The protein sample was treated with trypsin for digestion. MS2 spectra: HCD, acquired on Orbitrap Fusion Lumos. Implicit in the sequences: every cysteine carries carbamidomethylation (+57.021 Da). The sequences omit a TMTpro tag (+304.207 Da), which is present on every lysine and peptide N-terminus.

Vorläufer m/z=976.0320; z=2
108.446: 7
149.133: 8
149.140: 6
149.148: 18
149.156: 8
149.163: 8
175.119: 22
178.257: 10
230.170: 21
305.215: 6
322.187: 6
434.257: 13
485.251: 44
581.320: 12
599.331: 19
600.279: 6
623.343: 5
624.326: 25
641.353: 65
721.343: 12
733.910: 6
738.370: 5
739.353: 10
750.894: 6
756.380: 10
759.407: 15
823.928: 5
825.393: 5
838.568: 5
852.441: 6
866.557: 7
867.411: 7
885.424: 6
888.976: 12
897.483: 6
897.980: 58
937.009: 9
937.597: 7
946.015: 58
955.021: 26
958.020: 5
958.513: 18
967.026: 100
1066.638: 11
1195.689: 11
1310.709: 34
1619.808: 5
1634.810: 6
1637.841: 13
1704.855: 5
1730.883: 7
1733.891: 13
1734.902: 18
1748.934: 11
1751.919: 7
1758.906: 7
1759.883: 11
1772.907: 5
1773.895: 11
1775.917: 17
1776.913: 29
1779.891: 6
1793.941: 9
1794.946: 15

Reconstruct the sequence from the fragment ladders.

At charge 2+, a precursor m/z of 976.0320 gives a neutral mass of 1950.049 Da.

From the C-terminus, the y series, with water plus one proton (19.018) as its origin:
y1 175.119: +156.101 = R
y2 322.187: +147.068 = F
y3 485.251: +163.064 = Y
y4 641.353: +156.102 = R
y5 756.380: +115.027 = D
y6 885.424: +129.044 = E
Intact peptide (MH+) less the final y ion: 1065.63 = a gap, not read here

Reading from the N-terminal end, the b series starts at a proton (1.007):
b1 434.257: +433.250 = E with the terminal +304.21
b2 866.557: +432.300 = K(+304.21)
b3 937.597: +71.040 = A
b4 1066.638: +129.041 = E
b5 1195.689: +129.051 = E
b6 1310.709: +115.020 = D

Answer: the peptide is EKAEEDRYFR, with calculated mass 1950.046 Da.

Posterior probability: 0.99
Assigned peaks: 175.119 is y1 +R, 322.187 is y2 +F, 485.251 is y3 +Y, 641.353 is y4 +R, 756.380 is y5 +D, 885.424 is y6 +E, 759.407 is y9++ +KAE, 434.257 is b1 +E, 866.557 is b2 +K, 937.597 is b3 +A, 1066.638 is b4 +E, 1195.689 is b5 +E, 1310.709 is b6 +D, 733.910 is b7++ +R, 888.976 is b9++ +YF, 623.343 is y4-H2O, 624.326 is y4-NH3, 738.370 is y5-H2O, 739.353 is y5-NH3, 867.411 is y6-H2O, 750.894 is y9-NH3++, 838.568 is a2, 967.026 is p-H2O++, 305.215 is intact tag